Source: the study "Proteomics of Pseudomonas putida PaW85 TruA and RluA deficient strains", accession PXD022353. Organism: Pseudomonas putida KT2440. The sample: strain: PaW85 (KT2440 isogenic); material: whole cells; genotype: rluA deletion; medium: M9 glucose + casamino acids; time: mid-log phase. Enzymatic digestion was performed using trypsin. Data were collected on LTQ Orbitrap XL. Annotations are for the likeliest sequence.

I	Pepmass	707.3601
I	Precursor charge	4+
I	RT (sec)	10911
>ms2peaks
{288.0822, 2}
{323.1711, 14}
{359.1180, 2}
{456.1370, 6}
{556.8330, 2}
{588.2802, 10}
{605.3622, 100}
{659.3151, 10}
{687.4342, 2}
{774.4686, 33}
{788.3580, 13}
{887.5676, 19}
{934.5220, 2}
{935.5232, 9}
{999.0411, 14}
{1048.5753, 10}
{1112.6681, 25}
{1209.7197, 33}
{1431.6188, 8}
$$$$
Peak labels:
* 687.4342 = y6
* 774.4686 = y7 +S
* 887.5676 = y8 +I
* 1112.6681 = y10 +PQ
* 556.8330 = y10++
* 1209.7197 = y11 +P
* 605.3622 = y11++
* 935.5232 = y18++
* 323.1711 = int(PPQ)
Call: ANNGDAWVEAGGKEM[+15.9949]APPQISAEVLKK (prob. 0.50) or ANNGDAWVQASGKDMAPPQISAEVLKK via the M+1 peak (prob. 0.10) or none of these (prob. 0.40)
Another sequence also explains some of the peaks.
Measured neutral mass: 2825.411 Da